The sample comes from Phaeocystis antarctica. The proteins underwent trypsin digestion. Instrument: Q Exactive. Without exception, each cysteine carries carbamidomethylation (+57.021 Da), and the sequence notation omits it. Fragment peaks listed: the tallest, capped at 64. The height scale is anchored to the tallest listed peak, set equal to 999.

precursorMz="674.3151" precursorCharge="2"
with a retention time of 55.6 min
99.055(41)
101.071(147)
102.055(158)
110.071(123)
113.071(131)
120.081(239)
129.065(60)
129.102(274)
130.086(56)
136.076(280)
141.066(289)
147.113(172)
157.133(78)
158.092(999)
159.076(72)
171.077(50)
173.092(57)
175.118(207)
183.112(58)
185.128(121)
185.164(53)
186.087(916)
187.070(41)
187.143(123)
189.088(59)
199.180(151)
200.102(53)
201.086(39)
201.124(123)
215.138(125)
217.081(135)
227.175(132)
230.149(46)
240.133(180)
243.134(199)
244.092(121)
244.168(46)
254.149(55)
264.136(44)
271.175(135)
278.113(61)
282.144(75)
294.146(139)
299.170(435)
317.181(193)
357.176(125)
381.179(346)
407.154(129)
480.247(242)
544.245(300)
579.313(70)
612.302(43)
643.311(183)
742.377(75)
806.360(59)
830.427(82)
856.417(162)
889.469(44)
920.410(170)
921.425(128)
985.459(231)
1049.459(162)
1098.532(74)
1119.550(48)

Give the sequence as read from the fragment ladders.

For the precursor at m/z 674.3151 in charge state 2+, the neutral mass is 1346.616 Da.

Reading from the C-terminal end, the y series starts at water plus a proton (19.018):
y1 147.113: +128.095 = K
y2 294.146: +147.033 = M(+15.99)
y3 381.179: +87.033 = S
y4 544.245: +163.066 = Y
y5 643.311: +99.066 = V
y7 920.410: +277.099 = a gap that fits N + Y (order open)
y8 1049.459: +129.049 = E
What is left from the last y ion to MH+: 298.16 = a gap of unknown composition

b series read N-terminus first; origin at a proton (1.007):
b2 186.087: +185.080 = a gap that fits A + N, or G + Q (order open)
b3 299.170: +113.083 = L/I

Result: (185.080 Da)LE(277.099 Da)VYSM[Oxidation]K, incomplete where a mass is shown. Any L could be I.

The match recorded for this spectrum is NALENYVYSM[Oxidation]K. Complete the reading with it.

NA accounts for the 185.080 gap (calc. 185.080).
NY accounts for the 277.099 gap (calc. 277.106).
Peptide mass: 1346.618 Da (calculated).

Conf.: 0.99
Interpreted peaks: 147.113 -> y1 | 294.146 -> y2 | 381.179 -> y3 | 544.245 -> y4 | 643.311 -> y5 | 920.410 -> y7 | 1049.459 -> y8 | 186.087 -> b2 | 299.170 -> b3 | 129.102 -> y1-H2O | 130.086 -> y1-NH3 | 230.149 -> y2-CH4SO | 317.181 -> y3-CH4SO | 480.247 -> y4-CH4SO | 579.313 -> y5-CH4SO | 742.377 -> y6-CH4SO | 856.417 -> y7-CH4SO | 985.459 -> y8-CH4SO | 282.144 -> b3-NH3 | 158.092 -> a2 | 271.175 -> a3 | 157.133 -> internal AL-CO | 185.128 -> internal AL | 215.138 -> internal LE-CO | 243.134 -> internal LE | 244.092 -> internal EN | 278.113 -> internal NY | 357.176 -> internal LEN | 407.154 -> internal ENY | 102.055 -> imm(E) | 136.076 -> imm(Y)